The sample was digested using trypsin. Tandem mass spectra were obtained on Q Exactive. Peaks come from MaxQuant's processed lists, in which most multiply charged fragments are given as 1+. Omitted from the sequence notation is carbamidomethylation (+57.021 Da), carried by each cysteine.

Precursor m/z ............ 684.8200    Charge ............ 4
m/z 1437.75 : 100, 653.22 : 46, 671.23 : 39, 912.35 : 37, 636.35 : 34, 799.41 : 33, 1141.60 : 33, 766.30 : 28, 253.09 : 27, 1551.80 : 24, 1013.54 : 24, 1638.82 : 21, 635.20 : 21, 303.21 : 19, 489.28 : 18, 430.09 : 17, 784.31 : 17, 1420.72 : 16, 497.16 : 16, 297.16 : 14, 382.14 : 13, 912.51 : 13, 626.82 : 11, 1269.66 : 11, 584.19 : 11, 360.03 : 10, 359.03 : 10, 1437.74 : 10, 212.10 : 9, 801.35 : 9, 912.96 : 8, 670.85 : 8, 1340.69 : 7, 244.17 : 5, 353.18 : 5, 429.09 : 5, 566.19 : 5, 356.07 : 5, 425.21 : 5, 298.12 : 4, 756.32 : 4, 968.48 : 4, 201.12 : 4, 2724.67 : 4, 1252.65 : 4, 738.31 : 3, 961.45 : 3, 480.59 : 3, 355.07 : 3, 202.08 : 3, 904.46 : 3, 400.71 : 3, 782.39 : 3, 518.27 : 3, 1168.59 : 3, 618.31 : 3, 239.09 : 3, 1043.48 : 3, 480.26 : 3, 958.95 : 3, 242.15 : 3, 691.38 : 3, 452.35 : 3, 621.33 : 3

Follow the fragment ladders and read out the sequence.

With a charge of 4+, the precursor at m/z 684.8200 amounts to 2735.251 Da as a neutral molecule.

Reading from the C-terminal end, the y series starts at water plus a proton (19.018):
y2 303.21: +284.19 = a gap (could be K + R, in either order)
y? 489.28: +186.07 = a gap (could be W, or A + D, or E + G, in either order)
y? 636.35: +147.07 = F
y? 799.41: +163.06 = Y
y? 912.51: +113.10 = L/I
y? 1013.54: +101.03 = T
y? 1141.60: +128.06 = Q
y? 1269.66: +128.06 = Q
y? 1340.69: +71.03 = A
y? 1437.75: +97.06 = P
y? 1551.80: +114.05 = N
y? 1638.82: +87.02 = S
Whole peptide (MH+) minus the last y ion: 1097.44 = a gap, left open

Reading the b ions from the N-terminus, with a proton (1.007) as the start:
b2 253.09: +252.08 = a gap (could be D + H, in either order)
b3 382.14: +129.05 = E
b4 497.16: +115.02 = D
b5 584.19: +87.03 = S
b6 671.23: +87.04 = S
b7 784.31: +113.08 = L/I

From b 784.31, y 1638.82 and the neutral mass: 314.14 = a gap (could be Q + W, in either order)

Result: {252.08}EDSSL{314.14}SNPAQQTLYF{186.07}{284.19}, incomplete where a mass is shown. Any L could be I.

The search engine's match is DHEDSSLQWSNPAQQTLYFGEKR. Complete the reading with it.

- DH: calculated 252.086, observed 252.08
- QW: calculated 314.138, observed 314.14
- GE: calculated 186.064, observed 186.07
- KR: calculated 284.196, observed 284.19
Calculated mass 2735.258 Da; observed 2735.251 Da.

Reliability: 98%
Interpreted peaks:
| m/z | ion |
|---|---|
| 201.12 | internal SL |
| 202.08 | internal SN |
| 212.10 | internal NP |
| 242.15 | internal LQ |
| 253.09 | b2 |
| 297.16 | internal PAQ |
| 303.21 | y2 |
| 382.14 | b3 |
| 425.21 | internal PAQQ |
| 489.28 | y4 |
| 497.16 | b4 |
| 566.19 | b5-H2O |
| 584.19 | b5 |
| 626.82 | y10-NH3(2+) |
| 636.35 | y5 |
| 653.22 | b6-H2O |
| 670.85 | y11(2+) |
| 671.23 | b6 |
| 756.32 | a7 |
| 766.30 | b7-H2O |
| 784.31 | b7 |
| 799.41 | y6 |
| 912.51 | y7 |
| 912.96 | y15(2+) |
| 968.48 | y16-NH3(2+) |
| 1013.54 | y8 |
| 1141.60 | y9 |
| 1252.65 | y10-NH3 |
| 1269.66 | y10 |
| 1340.69 | y11 |
| 1420.72 | y12-NH3 |
| 1437.75 | y12 |
| 1551.80 | y13 |
| 1638.82 | y14 |